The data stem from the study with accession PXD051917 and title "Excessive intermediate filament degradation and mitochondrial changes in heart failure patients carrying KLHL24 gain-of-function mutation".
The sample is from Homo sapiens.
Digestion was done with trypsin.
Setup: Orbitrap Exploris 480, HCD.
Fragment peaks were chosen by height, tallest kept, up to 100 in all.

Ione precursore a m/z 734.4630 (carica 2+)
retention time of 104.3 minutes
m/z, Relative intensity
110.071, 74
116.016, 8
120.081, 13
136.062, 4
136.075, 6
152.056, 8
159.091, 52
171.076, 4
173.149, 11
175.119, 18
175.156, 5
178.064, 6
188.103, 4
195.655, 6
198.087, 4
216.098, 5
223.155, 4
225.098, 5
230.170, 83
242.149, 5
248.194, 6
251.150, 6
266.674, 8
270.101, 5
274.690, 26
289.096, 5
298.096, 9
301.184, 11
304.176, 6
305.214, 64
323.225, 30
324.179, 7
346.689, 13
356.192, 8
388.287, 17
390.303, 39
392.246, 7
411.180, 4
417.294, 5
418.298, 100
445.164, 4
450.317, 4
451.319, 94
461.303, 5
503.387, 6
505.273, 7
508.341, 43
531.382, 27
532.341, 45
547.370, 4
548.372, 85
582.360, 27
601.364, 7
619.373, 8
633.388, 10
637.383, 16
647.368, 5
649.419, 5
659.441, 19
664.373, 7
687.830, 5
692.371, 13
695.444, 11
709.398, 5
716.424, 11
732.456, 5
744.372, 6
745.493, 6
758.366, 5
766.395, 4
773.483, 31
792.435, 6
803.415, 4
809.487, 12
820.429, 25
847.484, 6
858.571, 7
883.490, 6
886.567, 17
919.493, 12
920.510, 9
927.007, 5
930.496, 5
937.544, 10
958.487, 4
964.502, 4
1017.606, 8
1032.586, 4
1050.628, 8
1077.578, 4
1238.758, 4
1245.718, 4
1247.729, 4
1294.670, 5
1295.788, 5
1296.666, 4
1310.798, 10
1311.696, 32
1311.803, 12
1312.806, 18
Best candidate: (tmtpro)-LIQNIMK(tmtpro)
ID confidence: very high
Modifications: a TMTpro tag on the N-terminus and a TMTpro tag on K7; Chemical formula: C54[13C]14H120N12[15N]4O16S; Theoretical neutral mass: 1466.9140 Da; Mass error: -1.7 ppm; Matched intensity: 34%; Backbone bonds with an ion: 6 of 6; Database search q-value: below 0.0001; Protein match: Cysteine desulfurase (NFS1, Q9Y697); Organism: Homo sapiens; Measured neutral mass: 1466.911 Da
Matched peaks: 305.21 -> intact tag; 356.19 -> internal IQN; 390.30 -> a1; 418.30 -> b1; 451.32 -> y1; 503.39 -> a2; 531.38 -> b2; 582.36 -> y2; 659.44 -> b3; 695.44 -> y3; 745.49 -> a4; 773.48 -> b4; 809.49 -> y4; 858.57 -> a5; 886.57 -> b5; 920.51 -> y5-NH3; 937.54 -> y5; 1017.61 -> b6; 1050.63 -> y6